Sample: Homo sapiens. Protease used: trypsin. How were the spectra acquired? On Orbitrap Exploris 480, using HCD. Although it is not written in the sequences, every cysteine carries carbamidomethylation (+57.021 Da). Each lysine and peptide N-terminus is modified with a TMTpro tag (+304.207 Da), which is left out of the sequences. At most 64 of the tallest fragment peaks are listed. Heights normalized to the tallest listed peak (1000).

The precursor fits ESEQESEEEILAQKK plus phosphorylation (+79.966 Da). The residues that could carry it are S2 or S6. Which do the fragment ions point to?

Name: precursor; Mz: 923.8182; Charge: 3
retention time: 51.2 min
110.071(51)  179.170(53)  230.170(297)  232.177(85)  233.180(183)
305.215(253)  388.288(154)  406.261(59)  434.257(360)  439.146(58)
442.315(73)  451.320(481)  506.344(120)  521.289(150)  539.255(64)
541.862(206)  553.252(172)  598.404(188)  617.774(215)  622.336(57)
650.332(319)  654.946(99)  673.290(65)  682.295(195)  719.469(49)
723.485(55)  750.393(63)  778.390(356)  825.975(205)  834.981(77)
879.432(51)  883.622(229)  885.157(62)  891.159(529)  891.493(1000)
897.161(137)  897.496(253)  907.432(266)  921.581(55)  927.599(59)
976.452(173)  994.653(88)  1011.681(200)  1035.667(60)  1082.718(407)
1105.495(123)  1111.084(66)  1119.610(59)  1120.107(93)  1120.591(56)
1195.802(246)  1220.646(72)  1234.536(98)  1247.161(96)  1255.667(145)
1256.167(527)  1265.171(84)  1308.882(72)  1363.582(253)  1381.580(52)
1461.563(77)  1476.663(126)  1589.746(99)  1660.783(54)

The site turns out to be S6: ESEQES(+79.97)EEEILAQKK. What is seen for b3 at 650.332, b4 at 778.390 and b5 at 907.432 fits S6 and does not fit S2.

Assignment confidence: 99%
Fragment annotation:
451.320 → y1
883.622 → y2
442.315 → y2^2
1011.681 → y3
506.344 → y3^2
1082.718 → y4
541.862 → y4^2
1195.802 → y5
598.404 → y5^2
1308.882 → y6
654.946 → y6^2
719.469 → y7^2
434.257 → b1
521.289 → b2
650.332 → b3
778.390 → b4
907.432 → b5
1461.563 → b9
994.653 → y3-NH3
1119.610 → y14-H3PO4^2
976.452 → b6-H3PO4
1105.495 → b7-H3PO4
1234.536 → b8-H3PO4
1363.582 → b9-H3PO4
1476.663 → b10-H3PO4
1589.746 → b11-H3PO4
1660.783 → b12-H3PO4
1111.084 → b14-H3PO4^2
406.261 → a1
622.336 → a3
750.393 → a4
879.432 → a5
891.159 → parent-H3PO4^3
305.215 → whole tag
891.493 → parent-H3PO4^3 isotope
1120.107 → y14-H3PO4^2 isotope